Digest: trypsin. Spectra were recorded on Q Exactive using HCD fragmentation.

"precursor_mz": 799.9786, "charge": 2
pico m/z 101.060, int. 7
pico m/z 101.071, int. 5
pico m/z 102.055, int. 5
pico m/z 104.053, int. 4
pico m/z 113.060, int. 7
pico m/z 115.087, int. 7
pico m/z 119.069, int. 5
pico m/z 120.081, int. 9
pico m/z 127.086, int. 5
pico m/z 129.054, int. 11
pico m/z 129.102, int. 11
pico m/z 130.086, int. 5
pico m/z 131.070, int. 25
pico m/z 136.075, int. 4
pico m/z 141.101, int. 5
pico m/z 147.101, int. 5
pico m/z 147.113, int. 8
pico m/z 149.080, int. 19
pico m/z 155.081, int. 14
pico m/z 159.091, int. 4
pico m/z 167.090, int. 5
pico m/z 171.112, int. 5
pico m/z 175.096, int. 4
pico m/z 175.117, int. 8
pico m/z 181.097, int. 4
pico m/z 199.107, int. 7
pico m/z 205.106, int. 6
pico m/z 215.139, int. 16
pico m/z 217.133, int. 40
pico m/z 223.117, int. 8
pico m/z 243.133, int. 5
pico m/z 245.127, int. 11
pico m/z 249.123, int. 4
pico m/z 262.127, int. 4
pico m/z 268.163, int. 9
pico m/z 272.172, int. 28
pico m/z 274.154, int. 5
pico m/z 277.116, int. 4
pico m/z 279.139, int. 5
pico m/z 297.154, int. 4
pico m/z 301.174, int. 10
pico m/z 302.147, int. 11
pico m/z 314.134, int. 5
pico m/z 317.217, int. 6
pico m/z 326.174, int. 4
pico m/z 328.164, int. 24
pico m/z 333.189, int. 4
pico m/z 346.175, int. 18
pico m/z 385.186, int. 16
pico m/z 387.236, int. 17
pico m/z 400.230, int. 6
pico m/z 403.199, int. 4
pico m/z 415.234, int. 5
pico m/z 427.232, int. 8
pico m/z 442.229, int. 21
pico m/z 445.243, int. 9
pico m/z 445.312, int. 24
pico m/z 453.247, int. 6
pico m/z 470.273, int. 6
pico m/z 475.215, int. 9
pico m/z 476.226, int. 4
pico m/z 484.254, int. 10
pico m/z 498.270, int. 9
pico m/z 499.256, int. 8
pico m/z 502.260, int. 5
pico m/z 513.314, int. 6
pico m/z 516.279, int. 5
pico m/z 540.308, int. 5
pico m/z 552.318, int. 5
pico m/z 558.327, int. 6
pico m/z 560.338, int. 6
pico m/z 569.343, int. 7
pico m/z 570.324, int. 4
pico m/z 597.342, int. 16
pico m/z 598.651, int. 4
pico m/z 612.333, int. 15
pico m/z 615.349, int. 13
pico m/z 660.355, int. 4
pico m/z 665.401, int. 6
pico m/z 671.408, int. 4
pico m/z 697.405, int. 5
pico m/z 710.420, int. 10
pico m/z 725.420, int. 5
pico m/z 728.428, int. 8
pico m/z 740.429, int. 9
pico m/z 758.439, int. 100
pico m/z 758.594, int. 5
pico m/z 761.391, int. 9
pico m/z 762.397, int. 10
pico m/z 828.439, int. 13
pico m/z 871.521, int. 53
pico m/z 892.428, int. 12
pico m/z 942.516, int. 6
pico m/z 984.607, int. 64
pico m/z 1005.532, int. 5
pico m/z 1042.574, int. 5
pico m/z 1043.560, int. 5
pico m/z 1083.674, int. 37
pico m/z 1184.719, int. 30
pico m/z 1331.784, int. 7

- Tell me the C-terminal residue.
  Lysine, K.

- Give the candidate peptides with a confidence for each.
  LGPFTVLLPTDKGLK
Confidence in the match: 99%

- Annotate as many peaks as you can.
  120.081 imm. F | 127.086 int GP-28 | 129.102 y1-18 | 130.086 y1-17 | 147.113 y1 | 155.081 int GP | 171.112 b2 | 181.097 int PT-18 | 199.107 int PT | 217.133 int PF-28 | 245.127 int PF | 249.123 int FT | 268.163 b3 | 302.147 int GPF | 314.134 int PTD | 317.217 y3 | 328.164 int PFT-18 | 346.175 int PFT | 387.236 a4 | 403.199 int GPFT | 415.234 b4 | 442.229 int PTDK | 445.243 int PFTV | 445.312 y4 | 498.270 b5-18 | 516.279 b5 | 558.327 int PFTVL | 560.338 y5 | 597.342 b6-18 | 612.333 int PTDKGL | 615.349 b6 | 671.408 int PFTVLL | 710.420 b7-18 | 728.428 b7 | 740.429 y7-18 | 758.439 y7 | 871.521 y8 | 984.607 y9 | 1083.674 y10 | 1184.719 y11 | 1331.784 y12

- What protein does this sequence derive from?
  Stabilin-2 (STAB2, Q8WWQ8), residues 402 to 416.

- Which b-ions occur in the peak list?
  b2, b3, b4, b5, b6 and b7.